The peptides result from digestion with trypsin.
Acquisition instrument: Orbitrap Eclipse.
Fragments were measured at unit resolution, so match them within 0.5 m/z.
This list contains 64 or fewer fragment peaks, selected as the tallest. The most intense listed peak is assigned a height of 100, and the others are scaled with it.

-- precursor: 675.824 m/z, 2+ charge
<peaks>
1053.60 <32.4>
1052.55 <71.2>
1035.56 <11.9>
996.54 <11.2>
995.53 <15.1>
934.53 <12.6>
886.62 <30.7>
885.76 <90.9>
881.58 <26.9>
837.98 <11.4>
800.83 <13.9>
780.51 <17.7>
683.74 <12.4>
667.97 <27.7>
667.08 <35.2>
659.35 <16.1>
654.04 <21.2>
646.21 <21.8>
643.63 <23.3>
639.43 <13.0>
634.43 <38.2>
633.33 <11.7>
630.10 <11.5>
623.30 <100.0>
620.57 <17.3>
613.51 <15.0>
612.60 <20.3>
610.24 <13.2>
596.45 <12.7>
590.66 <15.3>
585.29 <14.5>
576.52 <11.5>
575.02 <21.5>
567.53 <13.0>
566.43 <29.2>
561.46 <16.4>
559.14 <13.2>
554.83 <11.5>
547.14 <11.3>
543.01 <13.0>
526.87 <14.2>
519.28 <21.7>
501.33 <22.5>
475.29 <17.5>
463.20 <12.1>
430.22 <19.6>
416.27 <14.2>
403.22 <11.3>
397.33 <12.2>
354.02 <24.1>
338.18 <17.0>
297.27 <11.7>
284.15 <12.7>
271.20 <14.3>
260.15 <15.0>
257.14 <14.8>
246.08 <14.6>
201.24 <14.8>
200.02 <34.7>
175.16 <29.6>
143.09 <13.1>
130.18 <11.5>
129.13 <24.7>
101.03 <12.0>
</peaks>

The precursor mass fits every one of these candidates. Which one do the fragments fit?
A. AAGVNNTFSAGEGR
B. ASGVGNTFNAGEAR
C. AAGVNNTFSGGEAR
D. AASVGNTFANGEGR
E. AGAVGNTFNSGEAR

AGAVGNTFNSGEAR, choice E.

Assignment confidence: confident, 99%
Interpreted peaks: 129.13 [b2], 175.16 [y1], 200.02 [b3], 246.08 [y2], 271.20 [a4], 338.18 [b5-H2O], 501.33 [y5-H2O], 519.28 [y5], 526.87 [y10^2], 576.52 [y11^2], 633.33 [y6], 667.08 [p-H2O^2], 780.51 [y7], 881.58 [y8], 995.53 [y9], 996.54 [y9 iso1], 1052.55 [y10], 1053.60 [y10 iso1]